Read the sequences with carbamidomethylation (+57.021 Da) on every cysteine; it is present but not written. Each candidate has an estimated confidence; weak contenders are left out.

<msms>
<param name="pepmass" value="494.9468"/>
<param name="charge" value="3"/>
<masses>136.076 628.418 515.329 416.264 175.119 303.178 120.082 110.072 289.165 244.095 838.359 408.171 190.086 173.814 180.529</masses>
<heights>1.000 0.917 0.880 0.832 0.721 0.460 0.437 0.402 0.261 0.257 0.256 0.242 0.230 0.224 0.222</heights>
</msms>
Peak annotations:
ion	m/z
y1 +R	175.119
y2 +Q	303.178
y3 +L	416.264
y4 +V	515.329
y5 +L	628.418
internal QD	244.095
Candidate: QQLQDELLVLQR (fairly high, 90%)
Formula: C64H111N19O21
Calculated mass: 1481.8202 Da
Explained intensity: 55%

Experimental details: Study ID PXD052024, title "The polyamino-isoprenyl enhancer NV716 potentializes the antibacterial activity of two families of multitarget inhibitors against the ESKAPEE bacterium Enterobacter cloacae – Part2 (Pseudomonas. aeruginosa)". Taxon: Pseudomonas aeruginosa BWHPSA046. Conditions of this sample: strain: PAO1; material: total cell lysate; extract: streptavidin enrichment of desthiobiotin-clicked proteins. Digestion was done with trypsin. Instrument = Q Exactive Plus. Fragment peaks have been charge-reduced to 1+ wherever their charge could be determined.